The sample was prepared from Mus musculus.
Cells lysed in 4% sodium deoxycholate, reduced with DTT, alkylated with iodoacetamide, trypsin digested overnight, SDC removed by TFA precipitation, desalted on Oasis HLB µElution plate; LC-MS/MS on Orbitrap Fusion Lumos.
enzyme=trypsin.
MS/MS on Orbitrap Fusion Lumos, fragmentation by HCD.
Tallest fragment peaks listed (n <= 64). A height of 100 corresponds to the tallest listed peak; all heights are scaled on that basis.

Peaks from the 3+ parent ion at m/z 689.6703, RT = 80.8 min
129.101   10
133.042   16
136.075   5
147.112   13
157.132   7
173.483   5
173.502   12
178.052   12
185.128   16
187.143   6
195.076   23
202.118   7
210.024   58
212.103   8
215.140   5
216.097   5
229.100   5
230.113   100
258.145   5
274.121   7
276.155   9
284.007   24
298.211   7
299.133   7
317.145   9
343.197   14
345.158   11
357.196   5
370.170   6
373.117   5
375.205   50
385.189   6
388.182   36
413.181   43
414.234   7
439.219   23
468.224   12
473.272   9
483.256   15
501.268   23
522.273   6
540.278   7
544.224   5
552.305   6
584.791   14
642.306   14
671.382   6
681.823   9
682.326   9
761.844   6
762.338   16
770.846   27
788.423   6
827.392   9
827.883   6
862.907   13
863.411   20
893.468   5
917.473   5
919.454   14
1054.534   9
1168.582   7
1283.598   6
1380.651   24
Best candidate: TQIAIC(cam)PN(deam)NHEVHIYEK
Certainty: high, 98%
Modifications: carbamidomethylation on C6 and deamidation on N8
Elemental formula: C90H139N25O29S
Calculated mass: 2065.9891 Da
Intensity explained: 54%
Bond coverage: 14 of 16
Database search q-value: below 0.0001
Annotation:
b2: 230.11
y12(2+): 770.85
y11: 1380.65
y3: 439.22
y14(2+)+i: 863.41
y12-17(2+): 762.34
immonium C(cam): 133.04
IA internal: 185.13
y9(2+): 584.79
b3: 343.20
y15(2+): 919.45
y10(2+): 642.31
y14(2+): 862.91
y1: 147.11
AIC(cam) internal: 345.16
y1-18: 129.10
y13(2+): 827.39
y11-17(2+): 682.33
y11-18(2+): 681.82
y2: 276.16
y8: 1054.53
b2-18: 212.10
IAI internal: 298.21
y9: 1168.58
IA-28 internal: 157.13
a2: 202.12
IC(cam) internal: 274.12
b4: 414.23
y6: 788.42
y12-18(2+): 761.84
y10: 1283.60
y4: 552.31
y2-18: 258.15
immonium Y: 136.08
y7: 917.47
C(cam)PN(deam) internal: 373.12